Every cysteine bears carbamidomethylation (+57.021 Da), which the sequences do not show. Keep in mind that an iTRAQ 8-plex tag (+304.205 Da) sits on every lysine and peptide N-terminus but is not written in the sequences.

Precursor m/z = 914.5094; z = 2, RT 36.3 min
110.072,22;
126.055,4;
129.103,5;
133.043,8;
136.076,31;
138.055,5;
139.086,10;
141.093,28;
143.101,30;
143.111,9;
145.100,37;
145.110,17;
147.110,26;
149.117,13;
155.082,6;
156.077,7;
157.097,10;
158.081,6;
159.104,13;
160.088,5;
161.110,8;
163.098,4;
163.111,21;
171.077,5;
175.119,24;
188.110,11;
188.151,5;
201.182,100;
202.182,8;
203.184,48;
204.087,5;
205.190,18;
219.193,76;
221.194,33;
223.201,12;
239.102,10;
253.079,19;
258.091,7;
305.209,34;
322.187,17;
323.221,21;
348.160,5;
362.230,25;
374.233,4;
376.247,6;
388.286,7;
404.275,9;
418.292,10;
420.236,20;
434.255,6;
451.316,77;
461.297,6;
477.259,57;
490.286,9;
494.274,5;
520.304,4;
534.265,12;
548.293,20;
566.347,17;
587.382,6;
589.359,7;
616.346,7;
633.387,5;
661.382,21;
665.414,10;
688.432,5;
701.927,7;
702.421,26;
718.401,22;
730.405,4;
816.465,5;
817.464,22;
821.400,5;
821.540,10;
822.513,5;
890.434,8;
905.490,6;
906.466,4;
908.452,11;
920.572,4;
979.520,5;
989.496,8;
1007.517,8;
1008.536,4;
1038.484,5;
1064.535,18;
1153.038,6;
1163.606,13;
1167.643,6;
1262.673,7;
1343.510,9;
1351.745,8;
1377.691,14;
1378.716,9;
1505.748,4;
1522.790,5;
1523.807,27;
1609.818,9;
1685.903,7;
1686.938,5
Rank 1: GDALCSVGVVDK 0.99
PTMs: only the fixed ones
Intensity explained: 25%
Bond coverage: 11 of 11
Measured neutral mass: 1827.004 Da
Interpreted peaks:
immonium C(cam): 133.04
b1: 362.23
y1: 451.32
b2: 477.26
a3: 520.30
b3: 548.29
y2: 566.35
a4: 633.39
b4: 661.38
y3: 665.41
b5: 821.40
b6-H2O: 890.43
parent-H2O 2+: 905.49
b6: 908.45
y6: 920.57
a7: 979.52
b7-H2O: 989.50
b7: 1007.52
b8: 1064.54
b9: 1163.61
y8: 1167.64
b10: 1262.67
y10: 1351.75
b11: 1377.69

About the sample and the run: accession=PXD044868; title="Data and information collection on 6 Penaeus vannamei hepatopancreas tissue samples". Organism(s): Penaeus vannamei. Recorded for this sample: material: hepatopancreas; treatment: white spot syndrome virus infection; time: 12 h post infection. The proteins underwent trypsin digestion. Instrument | Q Exactive HF.